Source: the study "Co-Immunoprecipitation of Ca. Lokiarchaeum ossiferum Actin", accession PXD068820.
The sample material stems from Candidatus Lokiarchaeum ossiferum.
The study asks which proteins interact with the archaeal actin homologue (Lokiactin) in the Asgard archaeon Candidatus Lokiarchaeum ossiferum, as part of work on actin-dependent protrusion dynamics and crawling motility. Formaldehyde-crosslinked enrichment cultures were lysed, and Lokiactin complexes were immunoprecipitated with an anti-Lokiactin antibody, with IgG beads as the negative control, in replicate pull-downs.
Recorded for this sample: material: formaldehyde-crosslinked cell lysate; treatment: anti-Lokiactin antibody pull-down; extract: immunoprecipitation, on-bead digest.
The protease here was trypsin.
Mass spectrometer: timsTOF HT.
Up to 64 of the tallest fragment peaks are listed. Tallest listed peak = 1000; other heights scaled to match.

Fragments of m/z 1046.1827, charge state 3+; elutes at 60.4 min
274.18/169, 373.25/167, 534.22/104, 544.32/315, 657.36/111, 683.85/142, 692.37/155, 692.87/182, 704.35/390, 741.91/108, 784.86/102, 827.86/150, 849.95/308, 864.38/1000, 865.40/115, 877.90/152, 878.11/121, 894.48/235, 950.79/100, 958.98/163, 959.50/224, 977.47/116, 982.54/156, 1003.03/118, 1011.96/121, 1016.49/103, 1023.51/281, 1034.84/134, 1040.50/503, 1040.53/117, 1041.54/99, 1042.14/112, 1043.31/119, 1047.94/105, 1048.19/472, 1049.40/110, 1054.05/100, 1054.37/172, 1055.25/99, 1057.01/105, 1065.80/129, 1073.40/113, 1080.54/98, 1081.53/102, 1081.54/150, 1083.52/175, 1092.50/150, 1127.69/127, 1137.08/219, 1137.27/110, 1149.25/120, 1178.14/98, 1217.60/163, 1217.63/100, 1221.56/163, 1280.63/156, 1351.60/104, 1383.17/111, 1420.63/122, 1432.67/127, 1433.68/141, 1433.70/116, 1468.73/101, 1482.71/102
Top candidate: YLHQLVEVTGATAVSFAEENLC[Carbamidomethyl]C[Carbamidomethyl]GNVVR - probable
Chemical formula: C135H214N38O44S2; Theoretical neutral mass: 3135.5118 Da; Mass error: +4.6 ppm; Source protein: H(2):CoB-CoM heterodisulfide,ferredoxin reductase subunit B (NEF87_001640, A0ABY6HPB2); Location: 174-201; Protein's organism: Candidatus Lokiarchaeum
Assigned peaks:
373.25 → y3
544.32 → y5
683.85 → b13-NH3^2
692.37 → b13^2
692.87 → b13^2+i
704.35 → y6
741.91 → b14^2
827.86 → y14^2
849.95 → b16-H2O^2
864.38 → y7
894.48 → b17^2
958.98 → b18^2
977.47 → y8
982.54 → b8
1023.51 → b19^2
1040.50 → precursor-NH3^3
1080.54 → b20^2
1137.08 → b21^2
1420.63 → y12